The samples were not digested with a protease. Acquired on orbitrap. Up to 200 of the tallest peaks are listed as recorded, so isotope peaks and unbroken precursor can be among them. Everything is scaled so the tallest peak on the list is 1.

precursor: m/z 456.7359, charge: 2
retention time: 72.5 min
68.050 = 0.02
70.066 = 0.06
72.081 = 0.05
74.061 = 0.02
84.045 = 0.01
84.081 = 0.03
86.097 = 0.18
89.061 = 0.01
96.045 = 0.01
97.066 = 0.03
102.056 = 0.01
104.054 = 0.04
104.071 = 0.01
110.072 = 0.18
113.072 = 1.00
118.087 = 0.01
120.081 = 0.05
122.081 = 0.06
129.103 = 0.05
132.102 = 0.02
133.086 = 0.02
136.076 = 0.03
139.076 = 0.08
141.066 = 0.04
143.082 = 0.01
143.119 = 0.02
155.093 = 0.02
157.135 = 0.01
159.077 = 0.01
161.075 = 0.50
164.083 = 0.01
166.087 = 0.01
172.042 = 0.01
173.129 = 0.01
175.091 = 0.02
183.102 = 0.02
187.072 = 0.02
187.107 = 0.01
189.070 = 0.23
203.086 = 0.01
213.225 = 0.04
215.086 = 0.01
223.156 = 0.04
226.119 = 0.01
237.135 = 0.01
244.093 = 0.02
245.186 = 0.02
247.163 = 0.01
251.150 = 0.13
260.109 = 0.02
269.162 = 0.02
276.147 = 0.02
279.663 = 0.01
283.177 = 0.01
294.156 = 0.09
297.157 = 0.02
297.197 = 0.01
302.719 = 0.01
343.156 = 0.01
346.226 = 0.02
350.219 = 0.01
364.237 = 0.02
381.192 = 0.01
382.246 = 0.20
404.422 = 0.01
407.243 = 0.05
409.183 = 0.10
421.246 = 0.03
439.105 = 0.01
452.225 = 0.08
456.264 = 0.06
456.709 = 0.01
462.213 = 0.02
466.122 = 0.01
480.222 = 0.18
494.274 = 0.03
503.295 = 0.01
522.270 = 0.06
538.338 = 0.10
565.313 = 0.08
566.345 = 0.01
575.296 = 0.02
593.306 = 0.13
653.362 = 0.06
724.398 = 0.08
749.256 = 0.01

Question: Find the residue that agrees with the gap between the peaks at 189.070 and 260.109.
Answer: They sit 71.039 apart, and that matches alanine (A) (residue mass 71.037).

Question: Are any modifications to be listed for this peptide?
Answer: No modifications to list.

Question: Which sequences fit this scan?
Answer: GMADGVHLL
ID confidence: firm, 99%

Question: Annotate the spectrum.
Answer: 132.102 -> y1+, 245.186 -> y2+, 382.246 -> y3+, 538.338 -> y5+, 653.362 -> y6+, 724.398 -> y7+, 189.070 -> b2+, 260.109 -> b3+, 364.237 -> y3-H2O+, 161.075 -> a2+, 244.093 -> int ADG, 294.156 -> int GVH, 350.219 -> int VHL, 407.243 -> int GVHL, 409.183 -> int DGVH, 72.081 -> Imm-V, 86.097 -> Imm-L/I, 104.054 -> Imm-M, 110.072 -> Imm-H

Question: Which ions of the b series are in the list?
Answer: b2 and b3.